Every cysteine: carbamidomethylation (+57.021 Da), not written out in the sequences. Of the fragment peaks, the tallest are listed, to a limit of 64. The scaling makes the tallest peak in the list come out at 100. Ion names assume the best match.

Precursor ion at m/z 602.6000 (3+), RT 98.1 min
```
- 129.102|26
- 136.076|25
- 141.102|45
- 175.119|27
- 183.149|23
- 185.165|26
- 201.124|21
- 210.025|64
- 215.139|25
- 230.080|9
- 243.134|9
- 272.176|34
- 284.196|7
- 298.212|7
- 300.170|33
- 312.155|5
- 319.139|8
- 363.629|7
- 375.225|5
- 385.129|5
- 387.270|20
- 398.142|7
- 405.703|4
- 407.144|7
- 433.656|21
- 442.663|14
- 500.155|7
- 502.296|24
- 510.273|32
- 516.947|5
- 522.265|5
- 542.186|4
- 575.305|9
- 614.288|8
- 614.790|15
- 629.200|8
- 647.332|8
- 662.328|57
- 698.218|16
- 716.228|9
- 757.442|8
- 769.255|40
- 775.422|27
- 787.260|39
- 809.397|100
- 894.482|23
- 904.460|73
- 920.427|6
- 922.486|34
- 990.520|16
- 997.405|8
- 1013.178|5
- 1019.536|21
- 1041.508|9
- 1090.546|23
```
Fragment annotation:
ion	m/z
y1	175.119
b3	385.129
y3	387.270
b8-H2O²⁺	433.656
b8²⁺	442.663
b4	500.155
y4	502.296
y8²⁺	510.273
b5	629.200
y5	662.328
b6-H2O	698.218
b6	716.228
b7-H2O	769.255
b7	787.260
y6	809.397
y7-H2O	904.460
y7	922.486
b9	997.405
y8	1019.536
Candidates:
- SCHDESAPLFCDLVR (almost certain)
Mods: only the fixed ones
Calculated mass: 1804.7873 Da
Precursor mass error: -5.0 ppm
Backbone bonds with an ion: 11 of 14
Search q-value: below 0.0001
Protein: Phospholipase A2-like protein Y52B11A.8 (Y52B11A.8, Q9U256)
Species: Caenorhabditis elegans
Measured neutral mass: 1804.778 Da

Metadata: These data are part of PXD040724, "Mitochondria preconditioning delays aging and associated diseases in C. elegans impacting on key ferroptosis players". Source organism: Caenorhabditis elegans. Cleavage enzyme: trypsin. Data were collected on Q Exactive.